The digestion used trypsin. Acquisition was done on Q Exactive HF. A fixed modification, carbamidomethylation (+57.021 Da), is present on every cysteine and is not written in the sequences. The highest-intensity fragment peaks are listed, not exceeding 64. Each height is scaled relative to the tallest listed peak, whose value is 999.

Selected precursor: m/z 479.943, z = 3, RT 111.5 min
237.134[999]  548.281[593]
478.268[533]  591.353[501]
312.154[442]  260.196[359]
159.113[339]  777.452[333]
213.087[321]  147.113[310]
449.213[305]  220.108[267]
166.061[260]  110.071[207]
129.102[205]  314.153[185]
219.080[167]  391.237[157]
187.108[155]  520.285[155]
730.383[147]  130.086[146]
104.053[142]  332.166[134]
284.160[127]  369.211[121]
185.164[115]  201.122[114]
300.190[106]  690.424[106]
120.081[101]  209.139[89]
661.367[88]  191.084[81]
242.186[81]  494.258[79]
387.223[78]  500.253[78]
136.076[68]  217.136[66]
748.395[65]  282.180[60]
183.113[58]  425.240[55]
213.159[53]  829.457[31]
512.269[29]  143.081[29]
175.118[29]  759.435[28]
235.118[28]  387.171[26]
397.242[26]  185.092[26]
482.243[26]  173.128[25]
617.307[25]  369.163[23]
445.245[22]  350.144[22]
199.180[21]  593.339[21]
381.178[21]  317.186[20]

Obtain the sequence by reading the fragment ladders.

A neutral mass of 1436.807 Da follows from the precursor at m/z 479.943 with charge 3+.

y fragments, read from the C-terminus, starting with one water and one proton (19.018):
y1 147.113: +128.095 = K
y2 260.196: +113.083 = L/I
y3 391.237: +131.041 = M
y4 478.268: +87.031 = S
y5 591.353: +113.085 = L/I
y6 690.424: +99.071 = V
y7 777.452: +87.028 = S
How far from the last y ion to MH+? 660.36 = unidentified residues

Reading the b ions from the N-terminus, with a proton (1.007) as the start:
b2 237.134: +236.127 = tentatively H + V, order unknown
b4 449.213: +212.079 = tentatively D + P, order unknown
b5 548.281: +99.068 = V
b6 661.367: +113.086 = L/I
b7 748.395: +87.028 = S

From these steps alone: [236.127][212.079]VLSVLSMLK. L = Leu or Ile.

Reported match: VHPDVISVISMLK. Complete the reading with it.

236.127: VH, 236.127 by calculation
212.079: PD, 212.080 by calculation
Calculated mass 1436.806 Da; observed 1436.807 Da.

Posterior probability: 99%
Peak annotations: y1 147.11 | y2 260.20 | y3 391.24 | y4 478.27 | y5 591.35 | y6 690.42 | y7 777.45 | b2 237.13 | b4 449.21 | b5 548.28 | b6 661.37 | b7 748.40 | y1-H2O 129.10 | y1-NH3 130.09 | y2-H2O 242.19 | y7-H2O 759.44 | b7-H2O 730.38 | b8-H2O 829.46 | a2 209.14 | a5 520.29 | internal-SV-CO 159.11 | internal-IS-CO 173.13 | internal-IS-H2O 183.11 | internal-PD-CO 185.09 | internal-VI-CO 185.16 | internal-SV 187.11 | internal-SM-CO 191.08 | internal-IS 201.12 | internal-PD 213.09 | internal-VI 213.16 | internal-SM 219.08 | internal-HP 235.12 | internal-VIS-H2O 282.18 | internal-VIS 300.19 | internal-PDV 312.15 | internal-HPD 350.14 | internal-SVIS 387.22 | internal-PDVI 425.24 | internal-ISML 445.25 | internal-PDVIS 512.27 | Imm-M 104.05 | Imm-H 110.07